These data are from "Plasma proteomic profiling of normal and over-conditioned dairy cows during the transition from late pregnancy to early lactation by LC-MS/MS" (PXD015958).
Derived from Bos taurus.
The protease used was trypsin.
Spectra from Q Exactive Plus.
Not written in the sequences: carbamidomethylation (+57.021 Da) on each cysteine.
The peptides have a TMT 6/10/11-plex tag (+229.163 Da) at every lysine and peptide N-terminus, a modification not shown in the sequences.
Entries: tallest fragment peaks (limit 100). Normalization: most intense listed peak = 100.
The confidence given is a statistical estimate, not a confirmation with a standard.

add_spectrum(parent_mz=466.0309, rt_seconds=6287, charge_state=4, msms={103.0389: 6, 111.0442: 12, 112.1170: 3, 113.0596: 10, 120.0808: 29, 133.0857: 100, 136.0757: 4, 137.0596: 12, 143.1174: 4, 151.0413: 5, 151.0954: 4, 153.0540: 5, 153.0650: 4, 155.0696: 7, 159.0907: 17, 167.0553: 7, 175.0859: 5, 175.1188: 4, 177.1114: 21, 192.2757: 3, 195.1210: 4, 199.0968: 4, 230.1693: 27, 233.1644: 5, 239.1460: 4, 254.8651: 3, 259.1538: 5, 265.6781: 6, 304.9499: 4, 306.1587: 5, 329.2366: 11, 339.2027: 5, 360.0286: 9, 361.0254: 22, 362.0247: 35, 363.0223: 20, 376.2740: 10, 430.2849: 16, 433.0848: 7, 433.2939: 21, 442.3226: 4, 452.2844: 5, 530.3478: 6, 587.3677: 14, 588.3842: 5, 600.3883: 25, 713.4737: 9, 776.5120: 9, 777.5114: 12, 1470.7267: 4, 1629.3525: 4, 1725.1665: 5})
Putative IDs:
1) VTIGLLFWDGPGK: confident, 99%
Theoretical neutral mass: 1860.0915 Da; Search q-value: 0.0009; Source protein: Inter-alpha-trypsin inhibitor heavy chain H4 (ITIH4, Q3T052); Location: 829-841; Residues whose order the peaks leave open: I3-G4, L6-D9
Peak assignments: 120.08 imm F, 159.09 imm W, 230.17 cleaved tag, 265.68 y3^2+, 329.24 b1, 376.27 y1, 430.28 b2, 433.29 y2, 530.35 y3, 587.37 y4, 600.39 b4, 713.47 b5